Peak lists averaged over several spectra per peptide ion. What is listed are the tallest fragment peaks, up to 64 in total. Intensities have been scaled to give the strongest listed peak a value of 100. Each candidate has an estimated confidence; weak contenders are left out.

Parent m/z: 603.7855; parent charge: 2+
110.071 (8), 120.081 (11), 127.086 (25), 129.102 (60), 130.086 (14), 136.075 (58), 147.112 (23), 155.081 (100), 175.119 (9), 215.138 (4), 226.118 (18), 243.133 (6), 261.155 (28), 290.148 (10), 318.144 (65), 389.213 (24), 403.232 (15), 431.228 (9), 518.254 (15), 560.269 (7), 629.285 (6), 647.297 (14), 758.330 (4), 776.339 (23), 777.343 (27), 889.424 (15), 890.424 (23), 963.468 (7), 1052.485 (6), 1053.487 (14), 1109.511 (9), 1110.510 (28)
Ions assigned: y1 147.11 | y2 261.16 | y4 389.21 | y5 518.25 | y6 647.30 | y7 776.34 | y8 889.42 | y9 1052.49 | y10 1109.51 | b2 155.08 | b3 318.14 | b4 431.23 | b5 560.27 | y1-H2O 129.10 | y1-NH3 130.09 | y6-H2O 629.29 | y7-H2O 758.33 | a2 127.09 | a3 290.15 | a4 403.23 | LE-CO internal 215.14 | LE internal 243.13 | immonium Y 136.08
Candidates:
- PGYLEEEGANK, near certain
PTMs: none
Bonds covered: 9 of 10
Protein: Glucose-6-phosphate 1-dehydrogenase (zwf, P0AC53)
Organism: Escherichia coli
Order taken from the database: G8-A9

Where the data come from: organism=Escherichia coli. The fragments were produced by HCD.